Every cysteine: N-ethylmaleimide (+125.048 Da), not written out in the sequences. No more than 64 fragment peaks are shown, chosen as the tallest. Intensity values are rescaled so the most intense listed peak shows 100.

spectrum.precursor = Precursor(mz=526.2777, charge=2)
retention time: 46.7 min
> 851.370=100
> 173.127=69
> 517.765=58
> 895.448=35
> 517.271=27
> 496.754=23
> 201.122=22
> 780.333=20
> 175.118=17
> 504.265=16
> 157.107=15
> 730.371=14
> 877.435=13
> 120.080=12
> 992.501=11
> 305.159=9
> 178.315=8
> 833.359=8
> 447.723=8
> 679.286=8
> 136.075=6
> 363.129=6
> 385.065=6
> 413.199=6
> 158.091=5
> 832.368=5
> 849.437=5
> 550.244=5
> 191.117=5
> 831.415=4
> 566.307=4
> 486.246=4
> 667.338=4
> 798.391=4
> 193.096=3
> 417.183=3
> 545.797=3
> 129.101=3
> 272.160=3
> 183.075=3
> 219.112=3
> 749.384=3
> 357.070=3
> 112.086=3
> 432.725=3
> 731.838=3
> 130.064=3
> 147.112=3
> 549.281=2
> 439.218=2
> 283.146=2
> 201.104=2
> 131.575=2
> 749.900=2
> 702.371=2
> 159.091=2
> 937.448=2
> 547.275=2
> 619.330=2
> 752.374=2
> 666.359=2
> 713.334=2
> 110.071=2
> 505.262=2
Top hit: RPMTPFFR - 95%
PTMs: none
Monoisotopic mass: 1050.5433 Da
Mass error: -2.3 ppm
Cleavages seen: 5 of 7
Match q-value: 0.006
Observed mass: 1050.541 Da
Order not fixed by the main ion series: M3-T4, P5-F6
Ion assignments:
> 851.370=100 = unknown
> 173.127=69 = unknown
> 517.765=58 = p-17^2
> 895.448=35 = y7
> 517.271=27 = p-18^2
> 496.754=23 = unknown
> 201.122=22 = unknown
> 780.333=20 = unknown
> 175.118=17 = y1
> 504.265=16 = unknown
> 157.107=15 = y1-18
> 730.371=14 = b6
> 877.435=13 = b7
> 120.080=12 = imm. F
> 992.501=11 = unknown
> 305.159=9 = y2-17
> 178.315=8 = unknown
> 833.359=8 = unknown
> 447.723=8 = unknown
> 679.286=8 = unknown
> 136.075=6 = unknown
> 363.129=6 = unknown
> 385.065=6 = unknown
> 413.199=6 = unknown
> 158.091=5 = y1-17
> 832.368=5 = unknown
> 849.437=5 = a7
> 550.244=5 = unknown
> 191.117=5 = unknown
> 831.415=4 = unknown
> 566.307=4 = y4
> 486.246=4 = b4
> 667.338=4 = unknown
> 798.391=4 = y6
> 193.096=3 = unknown
> 417.183=3 = unknown
> 545.797=3 = unknown
> 129.101=3 = unknown
> 272.160=3 = unknown
> 183.075=3 = unknown
> 219.112=3 = unknown
> 749.384=3 = unknown
> 357.070=3 = unknown
> 112.086=3 = imm. R-17
> 432.725=3 = unknown
> 731.838=3 = unknown
> 130.064=3 = unknown
> 147.112=3 = unknown
> 549.281=2 = y4-17
> 439.218=2 = b7^2
> 283.146=2 = b5-18^2
> 201.104=2 = unknown
> 131.575=2 = unknown
> 749.900=2 = unknown
> 702.371=2 = a6
> 159.091=2 = unknown
> 937.448=2 = unknown
> 547.275=2 = unknown
> 619.330=2 = unknown
> 752.374=2 = unknown
> 666.359=2 = unknown
> 713.334=2 = b6-17
> 110.071=2 = unknown
> 505.262=2 = unknown

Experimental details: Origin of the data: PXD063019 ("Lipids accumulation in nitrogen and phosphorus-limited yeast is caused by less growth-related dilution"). Organisms in this study: Yarrowia lipolytica and Rhodotorula toruloides. Conditions of this sample: strain: IFO0880; material: cells; method: label-free data-dependent acquisition, Orbitrap Fusion Lumos. The proteins were cleaved with trypsin. Fragmentation technique: HCD.